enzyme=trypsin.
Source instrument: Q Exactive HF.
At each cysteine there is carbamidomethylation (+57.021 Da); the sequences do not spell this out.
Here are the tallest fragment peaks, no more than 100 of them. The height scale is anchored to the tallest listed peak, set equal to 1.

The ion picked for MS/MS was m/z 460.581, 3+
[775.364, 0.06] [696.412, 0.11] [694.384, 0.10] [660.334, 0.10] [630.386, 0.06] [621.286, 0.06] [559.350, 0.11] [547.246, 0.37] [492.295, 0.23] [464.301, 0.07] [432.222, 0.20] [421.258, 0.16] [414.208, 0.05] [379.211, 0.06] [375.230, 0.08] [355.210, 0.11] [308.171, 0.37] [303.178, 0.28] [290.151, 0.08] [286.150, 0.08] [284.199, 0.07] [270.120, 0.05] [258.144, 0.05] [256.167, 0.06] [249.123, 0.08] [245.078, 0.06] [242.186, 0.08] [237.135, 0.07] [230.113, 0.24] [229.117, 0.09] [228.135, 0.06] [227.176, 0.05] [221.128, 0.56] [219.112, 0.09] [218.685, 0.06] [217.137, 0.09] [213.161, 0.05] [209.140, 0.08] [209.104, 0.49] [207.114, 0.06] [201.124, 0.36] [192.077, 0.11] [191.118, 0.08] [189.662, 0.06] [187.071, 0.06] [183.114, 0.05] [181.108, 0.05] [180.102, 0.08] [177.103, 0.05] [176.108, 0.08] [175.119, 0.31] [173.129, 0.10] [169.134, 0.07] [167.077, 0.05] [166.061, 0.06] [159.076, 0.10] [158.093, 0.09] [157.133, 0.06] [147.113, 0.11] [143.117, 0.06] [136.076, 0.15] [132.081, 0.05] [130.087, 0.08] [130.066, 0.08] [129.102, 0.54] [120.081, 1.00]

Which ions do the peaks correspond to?
175.119 y(1) +R; 303.178 y(2) +Q; 432.222 y(3) +E; 547.246 y(4) +D; 660.334 y(5) +I; 775.364 y(6) +D; 209.104 b(2) +AH; 308.171 b(3) +V; 421.258 b(4) +L; 492.295 b(5) +A; 158.093 y(1)-NH3; 286.150 y(2)-NH3; 414.208 y(3)-H2O; 181.108 a(2); 464.301 a(5); 284.199 int(VLA)

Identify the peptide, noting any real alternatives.
AHVLAIDIDEQR
Assignment confidence: very high
Other contenders: none

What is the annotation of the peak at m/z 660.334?
The identity of the m/z 660.334 peak is y(5): the last 5 residues (IDEQR), charge 1+.